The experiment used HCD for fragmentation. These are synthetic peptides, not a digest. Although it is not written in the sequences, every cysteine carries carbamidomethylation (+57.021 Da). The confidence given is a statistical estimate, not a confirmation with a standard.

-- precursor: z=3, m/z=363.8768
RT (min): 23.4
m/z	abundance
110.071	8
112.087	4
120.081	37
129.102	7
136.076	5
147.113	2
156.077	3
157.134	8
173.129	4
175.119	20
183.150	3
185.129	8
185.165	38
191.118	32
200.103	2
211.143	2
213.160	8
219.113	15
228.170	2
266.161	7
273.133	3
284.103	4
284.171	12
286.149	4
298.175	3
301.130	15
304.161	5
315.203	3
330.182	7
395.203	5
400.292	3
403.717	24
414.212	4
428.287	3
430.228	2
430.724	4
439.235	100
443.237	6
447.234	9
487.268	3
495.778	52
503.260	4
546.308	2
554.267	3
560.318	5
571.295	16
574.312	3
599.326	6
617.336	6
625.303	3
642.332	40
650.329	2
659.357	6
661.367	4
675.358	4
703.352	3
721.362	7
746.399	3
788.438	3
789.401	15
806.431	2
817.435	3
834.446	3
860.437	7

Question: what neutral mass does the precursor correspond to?
1088.609 Da, which is the difference m/z − 1.00728 multiplied by 3.

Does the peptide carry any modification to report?
No reportable modification.

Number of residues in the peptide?
9 residues in total.

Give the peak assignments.
y1 = 175.12 | y2 = 304.16 | y5 = 659.36 | y5²⁺ = 330.18 | y6 = 806.43 | y6²⁺ = 403.72 | y7²⁺ = 439.24 | y8²⁺ = 495.78 | b2 = 213.16 | y2-H2O = 286.15 | y3-NH3 = 443.24 | y4-NH3 = 571.30 | y5-NH3 = 642.33 | y6-NH3 = 789.40 | y6-NH3²⁺ = 395.20 | y7-NH3 = 860.44 | y7-H2O²⁺ = 430.23 | y7-NH3²⁺ = 430.72 | y8-NH3²⁺ = 487.27 | a2 = 185.17 | LA-CO internal = 157.13 | LA internal = 185.13 | AF-CO internal = 191.12 | AQ internal = 200.10 | AF internal = 219.11 | QRE internal = 414.21 | imm. R-NH3 = 112.09 | imm. F = 120.08

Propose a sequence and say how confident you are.
VLAFAQRER
Chance of being right: 99%

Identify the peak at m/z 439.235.
The signal at m/z 439.235 is annotated y7²⁺: the last 7 residues (AFAQRER), charge 2+.

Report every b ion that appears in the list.
b2.

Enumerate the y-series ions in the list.
y1, y2, y5, y6, y7 and y8.